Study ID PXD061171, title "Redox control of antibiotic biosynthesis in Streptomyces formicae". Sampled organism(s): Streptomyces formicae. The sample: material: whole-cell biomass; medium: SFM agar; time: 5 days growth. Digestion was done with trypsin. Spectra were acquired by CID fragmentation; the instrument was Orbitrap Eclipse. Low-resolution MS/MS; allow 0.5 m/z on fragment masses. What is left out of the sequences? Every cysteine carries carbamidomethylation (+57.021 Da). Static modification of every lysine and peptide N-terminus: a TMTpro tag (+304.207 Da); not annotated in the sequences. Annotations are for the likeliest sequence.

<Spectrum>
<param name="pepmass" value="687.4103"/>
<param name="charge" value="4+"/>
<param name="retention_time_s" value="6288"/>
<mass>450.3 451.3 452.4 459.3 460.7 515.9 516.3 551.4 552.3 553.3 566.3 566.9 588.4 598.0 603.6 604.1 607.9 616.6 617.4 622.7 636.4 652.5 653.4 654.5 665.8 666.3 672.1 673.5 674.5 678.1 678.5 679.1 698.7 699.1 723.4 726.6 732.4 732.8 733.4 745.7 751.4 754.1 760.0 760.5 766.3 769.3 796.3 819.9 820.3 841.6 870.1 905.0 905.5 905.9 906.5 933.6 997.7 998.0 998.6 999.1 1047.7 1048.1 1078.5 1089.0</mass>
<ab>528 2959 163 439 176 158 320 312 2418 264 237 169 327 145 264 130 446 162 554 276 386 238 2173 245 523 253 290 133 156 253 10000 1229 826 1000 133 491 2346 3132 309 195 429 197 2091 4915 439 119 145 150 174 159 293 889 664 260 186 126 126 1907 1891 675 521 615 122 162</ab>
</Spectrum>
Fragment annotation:
451.3 → y1 +K
552.3 → y2 +T
653.4 → y3 +T
905.0 → b15 2+
998.0 → b17 2+ +GE
1047.7 → b18 2+ +V
452.4 → y1 M+1
553.3 → y2 M+1
654.5 → y3 M+1
Possible sequences: {"VAVETLITTGLVHVAGEVTTK": 0.90}
Modifications: only the fixed ones; Molecular formula: C111[13C]14H214N26[15N]4O37; Matched intensity: 22%; Cleavages seen: 5 of 20; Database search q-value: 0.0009; Species: Streptomyces formicae; Precursor neutral mass: 2745.612 Da; Order not shown by the fragments: V1-A15, G16-E17